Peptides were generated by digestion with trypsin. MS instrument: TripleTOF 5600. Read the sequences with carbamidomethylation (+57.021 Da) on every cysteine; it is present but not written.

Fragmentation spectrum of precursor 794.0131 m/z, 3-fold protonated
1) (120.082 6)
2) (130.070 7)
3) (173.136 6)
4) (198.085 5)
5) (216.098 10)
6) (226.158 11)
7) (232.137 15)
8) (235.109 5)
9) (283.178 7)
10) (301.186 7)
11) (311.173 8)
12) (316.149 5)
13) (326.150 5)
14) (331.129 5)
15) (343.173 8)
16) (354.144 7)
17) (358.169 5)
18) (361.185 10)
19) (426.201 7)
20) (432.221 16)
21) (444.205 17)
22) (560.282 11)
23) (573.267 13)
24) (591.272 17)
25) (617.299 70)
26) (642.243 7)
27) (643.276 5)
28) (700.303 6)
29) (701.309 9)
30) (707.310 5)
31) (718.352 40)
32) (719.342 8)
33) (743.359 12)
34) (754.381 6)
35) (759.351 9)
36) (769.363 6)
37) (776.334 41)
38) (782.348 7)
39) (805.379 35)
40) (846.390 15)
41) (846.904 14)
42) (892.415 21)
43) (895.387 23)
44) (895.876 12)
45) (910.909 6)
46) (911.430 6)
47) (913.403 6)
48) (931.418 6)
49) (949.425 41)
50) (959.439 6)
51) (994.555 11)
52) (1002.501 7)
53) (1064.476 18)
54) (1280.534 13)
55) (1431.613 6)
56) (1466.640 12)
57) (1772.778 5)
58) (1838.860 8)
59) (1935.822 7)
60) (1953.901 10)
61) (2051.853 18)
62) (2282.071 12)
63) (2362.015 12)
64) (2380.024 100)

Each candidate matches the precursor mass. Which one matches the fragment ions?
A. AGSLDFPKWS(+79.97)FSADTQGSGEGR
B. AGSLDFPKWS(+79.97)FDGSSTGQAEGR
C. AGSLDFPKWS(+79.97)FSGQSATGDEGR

B fits best. Count of matched b and y ions: 9 for A, 17 for B and 9 for C.

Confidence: confident
Ion assignments:
120.082  immonium F
198.085  b3-H2O
216.098  b3
232.137  y2
311.173  b4-H2O
316.149  int SLD
343.173  y3-H2O
361.185  y3
426.201  b5-H2O
432.221  y4
444.205  b5
560.282  y5
573.267  b6-H2O
591.272  b6
617.299  y6
701.309  y7-NH3
707.310  b12-H2O 2+
718.352  y7
805.379  y8
846.390  y16-H3PO4 2+
892.415  y9
895.387  y16 2+
931.418  y10-H2O
949.425  y10
1002.501  b9
1064.476  y11
1280.534  y13-H3PO4
1431.613  b12
1466.640  y14-H3PO4
1838.860  y17-H3PO4
1953.901  y18-H3PO4
2051.853  y18
2380.024  parent